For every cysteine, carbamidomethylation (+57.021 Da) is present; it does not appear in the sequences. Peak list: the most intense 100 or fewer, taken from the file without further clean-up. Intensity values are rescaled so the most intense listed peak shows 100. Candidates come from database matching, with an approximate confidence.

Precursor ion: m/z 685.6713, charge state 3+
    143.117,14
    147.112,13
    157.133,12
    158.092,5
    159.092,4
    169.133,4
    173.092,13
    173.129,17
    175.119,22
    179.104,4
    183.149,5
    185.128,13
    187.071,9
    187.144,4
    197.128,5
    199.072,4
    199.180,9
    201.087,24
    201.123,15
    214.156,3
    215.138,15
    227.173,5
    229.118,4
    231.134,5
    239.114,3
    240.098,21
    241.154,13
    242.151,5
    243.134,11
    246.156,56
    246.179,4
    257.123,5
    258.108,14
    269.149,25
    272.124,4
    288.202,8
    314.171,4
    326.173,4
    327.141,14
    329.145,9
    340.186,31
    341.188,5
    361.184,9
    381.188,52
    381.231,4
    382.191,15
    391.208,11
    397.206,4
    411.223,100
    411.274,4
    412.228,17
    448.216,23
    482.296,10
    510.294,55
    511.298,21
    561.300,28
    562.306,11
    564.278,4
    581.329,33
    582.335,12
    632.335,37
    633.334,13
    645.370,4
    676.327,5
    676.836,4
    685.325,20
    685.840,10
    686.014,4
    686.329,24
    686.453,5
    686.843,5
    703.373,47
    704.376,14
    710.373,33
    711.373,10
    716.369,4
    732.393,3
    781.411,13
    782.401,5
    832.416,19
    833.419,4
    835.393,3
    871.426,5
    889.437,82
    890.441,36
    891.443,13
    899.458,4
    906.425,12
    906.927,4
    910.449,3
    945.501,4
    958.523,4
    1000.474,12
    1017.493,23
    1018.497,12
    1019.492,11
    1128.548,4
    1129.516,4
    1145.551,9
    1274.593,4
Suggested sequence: (+26)-LEAAVAEAEQQGEAALSDAR
Conf.: fairly confident, 90%
Other candidates: none
Modifications: an acetaldehyde adduct on the N-terminus
Cleavages seen: 18 of 19
Species: Homo sapiens
Observed mass: 2053.992 Da
Peak annotations: internal-AL-CO at 157.133 | y1-NH3 at 158.092 | internal-EA-CO at 173.092 | internal-LS-CO at 173.129 | y1 at 175.119 | internal-AL at 185.128 | internal-GE at 187.071 | internal-EA at 201.087 | internal-LS at 201.123 | internal-EQ-H2O at 240.098 | a2 at 241.154 | internal-AAV at 242.151 | y2 at 246.156 | internal-QQ at 257.123 | internal-EQ at 258.108 | b2 at 269.149 | internal-EAA at 272.124 | internal-AEQ at 329.145 | b3 at 340.186 | b3 13C at 341.188 | y3 at 361.184 | b4 at 411.223 | b4 13C at 412.228 | y4 at 448.216 | a5 at 482.296 | b5 at 510.294 | b5 13C at 511.298 | y5 at 561.300 | y5 13C at 562.306 | y11-H2O²⁺ at 564.278 | b6 at 581.329 | b6 13C at 582.335 | y6 at 632.335 | y6 13C at 633.334 | y7 at 703.373 | y7 13C at 704.376 | b7 at 710.373 | b7 13C at 711.373 | b8 at 781.411 | y8 at 832.416 | y8 13C at 833.419 | y9-H2O at 871.426 | y9 at 889.437 | y9 13C at 890.441 | y9 13C2 at 891.443 | b9 at 910.449 | y10-NH3 at 1000.474 | y10 at 1017.493 | y10 13C at 1018.497 | y10 13C2 at 1019.492 | y11 at 1145.551 | y12 at 1274.593

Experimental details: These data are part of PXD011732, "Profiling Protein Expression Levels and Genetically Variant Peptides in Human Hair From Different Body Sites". The analysed material came from Homo sapiens. enzyme=trypsin. Note that the data were acquired on Q Exactive with HCD fragmentation.